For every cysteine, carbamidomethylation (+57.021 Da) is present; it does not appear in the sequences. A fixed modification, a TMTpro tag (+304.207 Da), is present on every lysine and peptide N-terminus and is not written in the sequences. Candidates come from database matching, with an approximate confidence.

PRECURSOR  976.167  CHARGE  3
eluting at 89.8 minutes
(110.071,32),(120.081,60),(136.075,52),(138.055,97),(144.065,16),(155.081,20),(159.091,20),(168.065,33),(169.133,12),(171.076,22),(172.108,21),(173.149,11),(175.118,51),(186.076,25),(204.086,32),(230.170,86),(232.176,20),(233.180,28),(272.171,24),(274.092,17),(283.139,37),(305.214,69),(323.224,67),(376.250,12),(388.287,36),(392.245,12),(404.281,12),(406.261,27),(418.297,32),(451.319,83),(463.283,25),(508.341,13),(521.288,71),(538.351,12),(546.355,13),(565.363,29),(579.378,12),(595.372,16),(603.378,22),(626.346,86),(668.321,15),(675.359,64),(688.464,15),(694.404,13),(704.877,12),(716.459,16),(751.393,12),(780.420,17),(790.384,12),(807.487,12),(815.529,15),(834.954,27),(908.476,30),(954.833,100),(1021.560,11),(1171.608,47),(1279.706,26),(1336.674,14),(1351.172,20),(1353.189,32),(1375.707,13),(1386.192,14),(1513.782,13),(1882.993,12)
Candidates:
1) TDM[Oxidation]FQTVDLFEGKDMAAVQR, secure, 99%
PTMs: oxidation on M3
Molecular formula: C115[13C]14H206N28[15N]4O40S2
Calculated monoisotopic mass: 2925.4862 Da
Share of listed intensity explained: 29%
Bonds covered: 10 of 19
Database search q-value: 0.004
Organism: Homo sapiens
Measured neutral mass: 2925.479 Da
Order not fixed by the main ion series: F4-T6, V7-D8, L9-F10, G12-K13, M15-Q19
Marked peaks: 120.08 imm. F; 175.12 y1; 305.21 cleaved tag; 406.26 b1; 521.29 b2; 668.32 b3; 675.36 y6; 704.88 y10(2+); 751.39 b4-CH4SO; 790.38 y7; 834.95 y12(2+); 954.83 prec-CH4SO(3+); 1279.71 y9; 1882.99 y14

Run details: This sample is of Homo sapiens origin. Enzyme: trypsin. Measured on Orbitrap Exploris 480 (HCD).